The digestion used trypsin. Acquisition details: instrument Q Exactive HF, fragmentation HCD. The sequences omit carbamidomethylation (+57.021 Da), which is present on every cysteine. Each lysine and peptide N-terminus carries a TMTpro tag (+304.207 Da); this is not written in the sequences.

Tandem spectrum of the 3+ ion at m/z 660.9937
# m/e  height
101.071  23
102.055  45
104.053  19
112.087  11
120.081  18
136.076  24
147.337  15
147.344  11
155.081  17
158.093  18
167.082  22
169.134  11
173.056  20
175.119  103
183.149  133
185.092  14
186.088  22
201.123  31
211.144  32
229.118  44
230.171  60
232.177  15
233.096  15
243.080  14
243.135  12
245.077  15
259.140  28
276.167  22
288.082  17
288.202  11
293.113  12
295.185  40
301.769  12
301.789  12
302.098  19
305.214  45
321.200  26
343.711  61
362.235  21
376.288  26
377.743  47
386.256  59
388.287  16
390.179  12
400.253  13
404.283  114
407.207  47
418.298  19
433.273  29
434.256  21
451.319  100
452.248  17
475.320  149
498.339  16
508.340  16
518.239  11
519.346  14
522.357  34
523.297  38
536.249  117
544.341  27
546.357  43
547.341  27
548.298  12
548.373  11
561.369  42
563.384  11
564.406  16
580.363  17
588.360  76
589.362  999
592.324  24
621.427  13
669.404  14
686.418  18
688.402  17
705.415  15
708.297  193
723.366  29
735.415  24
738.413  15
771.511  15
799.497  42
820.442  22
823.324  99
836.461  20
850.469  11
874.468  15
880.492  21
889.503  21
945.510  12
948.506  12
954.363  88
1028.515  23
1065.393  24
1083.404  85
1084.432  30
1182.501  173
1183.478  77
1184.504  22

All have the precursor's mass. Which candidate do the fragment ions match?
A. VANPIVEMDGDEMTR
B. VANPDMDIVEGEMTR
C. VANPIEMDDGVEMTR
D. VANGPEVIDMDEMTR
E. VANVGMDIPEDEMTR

Best fit: A
Ion types: b and y; matched: 13 for A, 8 for B, 9 for C, 7 for D and 7 for E.

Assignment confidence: 99%
Fragment annotation: 102.055 Imm-E, 104.053 Imm-M, 112.087 Imm-R-NH3, 158.093 y1-NH3, 173.056 int DG, 175.119 y1, 183.149 int PI-CO, 186.088 int AN, 201.123 int VE-CO, 211.144 int PI, 229.118 int VE, 233.096 int MT, 245.077 int DE, 259.140 y2-NH3, 276.167 y2, 288.082 int DGD, 302.098 int GDE, 305.214 whole tag, 376.288 a1, 390.179 y3-NH3, 404.283 b1, 407.207 y3, 475.320 b2, 518.239 y4-H2O, 536.249 y4, 561.369 a3, 589.362 b3, 686.418 b4, 708.297 y6, 799.497 b5, 823.324 y7, 954.363 y8, 1065.393 y9-H2O, 1083.404 y9